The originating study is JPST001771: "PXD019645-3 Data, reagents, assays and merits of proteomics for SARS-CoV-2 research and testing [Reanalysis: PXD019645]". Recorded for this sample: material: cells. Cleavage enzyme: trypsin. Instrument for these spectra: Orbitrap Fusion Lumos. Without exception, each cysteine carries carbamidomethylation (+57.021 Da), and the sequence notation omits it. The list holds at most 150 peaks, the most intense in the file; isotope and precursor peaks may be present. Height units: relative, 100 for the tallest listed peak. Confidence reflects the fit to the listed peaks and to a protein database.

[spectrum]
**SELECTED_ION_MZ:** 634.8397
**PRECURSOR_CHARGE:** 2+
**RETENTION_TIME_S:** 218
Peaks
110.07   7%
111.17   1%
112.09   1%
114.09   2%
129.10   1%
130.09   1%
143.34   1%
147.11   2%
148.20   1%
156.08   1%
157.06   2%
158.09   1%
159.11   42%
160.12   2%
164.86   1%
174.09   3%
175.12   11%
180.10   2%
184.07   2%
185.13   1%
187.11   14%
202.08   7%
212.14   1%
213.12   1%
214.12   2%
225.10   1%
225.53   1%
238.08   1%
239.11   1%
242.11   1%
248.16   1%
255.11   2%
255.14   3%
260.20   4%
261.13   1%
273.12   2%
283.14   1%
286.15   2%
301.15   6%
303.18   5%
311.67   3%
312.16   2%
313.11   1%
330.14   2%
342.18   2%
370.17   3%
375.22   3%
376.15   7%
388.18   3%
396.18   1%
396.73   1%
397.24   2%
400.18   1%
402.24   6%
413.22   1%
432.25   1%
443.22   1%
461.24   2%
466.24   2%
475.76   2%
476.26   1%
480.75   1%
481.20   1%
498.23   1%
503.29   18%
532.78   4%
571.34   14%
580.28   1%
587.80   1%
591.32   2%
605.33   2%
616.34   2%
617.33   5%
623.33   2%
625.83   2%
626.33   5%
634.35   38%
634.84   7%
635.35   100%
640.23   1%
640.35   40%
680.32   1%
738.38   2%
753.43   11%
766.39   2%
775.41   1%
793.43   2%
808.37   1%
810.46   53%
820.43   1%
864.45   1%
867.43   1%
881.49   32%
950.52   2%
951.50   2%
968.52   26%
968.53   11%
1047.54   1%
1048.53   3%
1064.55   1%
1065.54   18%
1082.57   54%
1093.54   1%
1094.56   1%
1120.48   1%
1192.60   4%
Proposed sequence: SVNSAGLHTVQR
Conf.: confident
PTMs: none | Calculated mass: 1267.6633 Da | Precursor error: +1.2 ppm | Share of listed intensity explained: 60%
What each peak is: 110.07 (immonium H), 112.09 (immonium R-NH3), 158.09 (y1-NH3+), 159.11 (a2+), 160.12 (a2+ 13C), 174.09 (internal-NS-CO), 175.12 (y1+), 184.07 (internal-NS-H2O), 187.11 (b2+), 202.08 (internal-NS), 214.12 (internal-VN), 239.11 (internal-HT), 273.12 (internal-NSA), 283.14 (b3-H2O+), 286.15 (y2-NH3+), 301.15 (b3+), 303.18 (y2+), 330.14 (internal-NSAG), 370.17 (b4-H2O+), 388.18 (b4+), 396.73 (y7-H2O++), 402.24 (y3+), 432.25 (y8-H2O++), 466.24 (internal-HTVQ), 475.76 (y9-H2O++), 476.26 (y9-NH3++), 498.23 (b6-H2O+), 503.29 (y4+), 532.78 (y10-H2O++), 591.32 (y11++), 623.33 (y5-NH3+), 625.83 (precursor-H2O++), 626.33 (precursor-NH3++), 634.84 (precursor++), 640.35 (y5+), 753.43 (y6+), 766.39 (b8+), 793.43 (y7-NH3+), 810.46 (y7+), 867.43 (b9+), 881.49 (y8+), 950.52 (y9-H2O+), 951.50 (y9-NH3+), 968.53 (y9+), 1064.55 (y10-H2O+), 1065.54 (y10-NH3+), 1082.57 (y10+)